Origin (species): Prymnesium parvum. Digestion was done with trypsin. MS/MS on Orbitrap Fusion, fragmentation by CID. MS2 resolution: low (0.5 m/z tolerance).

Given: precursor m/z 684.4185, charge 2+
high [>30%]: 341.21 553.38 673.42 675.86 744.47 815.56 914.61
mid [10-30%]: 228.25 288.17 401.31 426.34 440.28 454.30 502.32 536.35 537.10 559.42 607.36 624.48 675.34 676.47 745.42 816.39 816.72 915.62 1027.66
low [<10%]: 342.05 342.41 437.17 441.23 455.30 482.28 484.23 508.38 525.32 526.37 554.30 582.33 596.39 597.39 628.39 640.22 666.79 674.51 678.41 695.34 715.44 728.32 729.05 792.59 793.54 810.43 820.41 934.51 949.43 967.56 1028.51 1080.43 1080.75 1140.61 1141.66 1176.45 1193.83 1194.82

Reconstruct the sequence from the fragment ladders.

Converting the precursor at m/z 684.4185 (2+) to neutral mass gives 1366.822 Da.

From the C-terminus, the y series, with water plus one proton (19.018) as its origin:
y2 288.17: +269.15 = tentatively L/I + R, order unknown
y3 401.31: +113.14 = L/I
y4 502.32: +101.01 = T
y5 559.42: +57.10 = G
y6 673.42: +114.00 = N
y7 744.47: +71.05 = A
y8 815.56: +71.09 = A
y9 914.61: +99.05 = V
y10 1027.66: +113.05 = L/I
y11 1140.61: +112.95 = L/I
How far from the last y ion to MH+? 227.22 = tentatively A + R, or K/Q + V, or L/I + N, order unknown

b series, read from the N-terminus, beginning at a proton (1.007):
b2 228.25: +227.24 = tentatively A + R, or K/Q + V, or L/I + N, order unknown
b3 341.21: +112.96 = L/I
b4 454.30: +113.09 = L/I
b5 553.38: +99.08 = V
b6 624.48: +71.10 = A
b7 695.34: +70.86 = A
b ion 967.56: +272.22 = a gap of unknown composition
b ion 1080.75: +113.19 = L/I
b ion 1193.83: +113.08 = L/I
Going from the last b ion to the whole peptide (MH+ minus water): 155.99 = R

These steps get as far as <gap 227.24>LLVAANGTLLR, leaving the gaps open. L stands for leucine or isoleucine, which have the same mass.

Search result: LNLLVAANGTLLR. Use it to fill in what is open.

227.24 Da is LN, whose residues add up to 227.127.
Its calculated mass is 1366.830 Da, and the precursor gives 1366.822.

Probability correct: 99%
What each peak is: [(288.17, "y2"), (401.31, "y3"), (502.32, "y4"), (559.42, "y5"), (673.42, "y6"), (744.47, "y7"), (815.56, "y8"), (914.61, "y9"), (1027.66, "y10"), (1140.61, "y11"), (228.25, "b2"), (341.21, "b3"), (454.30, "b4"), (553.38, "b5"), (624.48, "b6"), (695.34, "b7"), (967.56, "b10"), (1080.75, "b11"), (1193.83, "b12"), (437.17, "b4-NH3"), (536.35, "b5-NH3"), (607.36, "b6-NH3"), (678.41, "b7-NH3"), (792.59, "b8-NH3"), (426.34, "a4"), (525.32, "a5"), (596.39, "a6"), (675.86, "prec-H2O^2"), (455.30, "b4+i"), (554.30, "b5+i"), (674.51, "y6+i"), (745.42, "y7+i"), (816.39, "y8+i"), (915.62, "y9+i"), (1028.51, "y10+i"), (1141.66, "y11+i"), (1194.82, "b12+i")]